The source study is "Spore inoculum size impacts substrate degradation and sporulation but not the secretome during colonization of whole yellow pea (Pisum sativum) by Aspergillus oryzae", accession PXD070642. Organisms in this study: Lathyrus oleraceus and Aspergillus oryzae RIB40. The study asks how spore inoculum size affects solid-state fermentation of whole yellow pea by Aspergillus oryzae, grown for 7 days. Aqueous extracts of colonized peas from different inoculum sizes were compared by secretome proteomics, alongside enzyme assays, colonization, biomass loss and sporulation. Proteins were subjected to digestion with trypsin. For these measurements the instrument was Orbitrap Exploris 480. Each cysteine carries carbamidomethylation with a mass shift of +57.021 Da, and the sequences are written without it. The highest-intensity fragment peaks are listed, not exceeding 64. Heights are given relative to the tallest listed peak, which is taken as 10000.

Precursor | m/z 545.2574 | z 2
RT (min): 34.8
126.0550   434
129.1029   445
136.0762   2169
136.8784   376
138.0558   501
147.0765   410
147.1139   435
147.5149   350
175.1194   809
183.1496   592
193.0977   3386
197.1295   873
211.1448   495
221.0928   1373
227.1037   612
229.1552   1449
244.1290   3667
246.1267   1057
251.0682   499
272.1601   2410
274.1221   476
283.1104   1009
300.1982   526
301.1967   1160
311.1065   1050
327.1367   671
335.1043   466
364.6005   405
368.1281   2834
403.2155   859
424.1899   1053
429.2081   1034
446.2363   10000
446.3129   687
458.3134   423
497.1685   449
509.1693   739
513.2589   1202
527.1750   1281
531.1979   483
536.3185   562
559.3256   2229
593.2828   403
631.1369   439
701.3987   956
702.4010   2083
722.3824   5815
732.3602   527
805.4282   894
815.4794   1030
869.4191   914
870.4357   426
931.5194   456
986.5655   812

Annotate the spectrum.
Imm-Y: 136.0762
y1: 175.1194
internal IP-CO: 183.1496
a2: 193.0977
internal IP: 211.1448
b2: 221.0928
internal YM[+15.9949]-CO: 283.1104
internal YM[+15.9949]: 311.1065
b3: 368.1281
internal M[+15.9949]YI: 424.1899
y4-NH3: 429.2081
y4: 446.2363
p-CH4SO^2: 513.2589
y5: 559.3256
y6: 722.3824
y7: 869.4191

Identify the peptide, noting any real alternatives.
{"GYM[+15.9949]YIPSSR": "99%"}